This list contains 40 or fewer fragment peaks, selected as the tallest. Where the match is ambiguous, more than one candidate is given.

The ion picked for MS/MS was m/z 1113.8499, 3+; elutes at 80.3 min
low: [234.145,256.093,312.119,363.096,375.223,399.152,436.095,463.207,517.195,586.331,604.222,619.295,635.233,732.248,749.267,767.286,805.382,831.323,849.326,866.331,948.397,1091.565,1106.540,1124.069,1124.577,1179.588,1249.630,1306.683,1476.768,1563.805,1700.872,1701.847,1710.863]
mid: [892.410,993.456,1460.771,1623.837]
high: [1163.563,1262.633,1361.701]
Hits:
#1 EAESC[Carbamidomethyl]DC[Carbamidomethyl]LQGFQLTHSLGGGTGSGMGTLLIS[Formyl]K: long shot
#2 EAESC[Carbamidomethyl]DC[Carbamidomethyl]LQGFQLTHSLGGGTGS[Formyl]GMGTLLISK: long shot
#3 EAESC[Carbamidomethyl]DC[Carbamidomethyl]LQGFQLTHSLGGGTGSGMGT[Formyl]LLISK: long shot
Observed mass: 3338.528 Da
Annotation for the leading candidate: 1563.805 = y17; 1124.577 = y23²⁺ M+1; 312.119 = b3-H2O; 1700.872 = y18; 1306.683 = y14; 1091.565 = y11; 1179.588 = y24-NH3²⁺; 1476.768 = y16; 399.152 = b4-H2O; 1124.069 = y23²⁺; 375.223 = y3; 1249.630 = y13

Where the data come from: In terms of species, the sample is from Ovis aries. Conditions of this sample: strain: hair sheep. The protein sample was treated with trypsin for digestion. Spectra from Q Exactive Plus.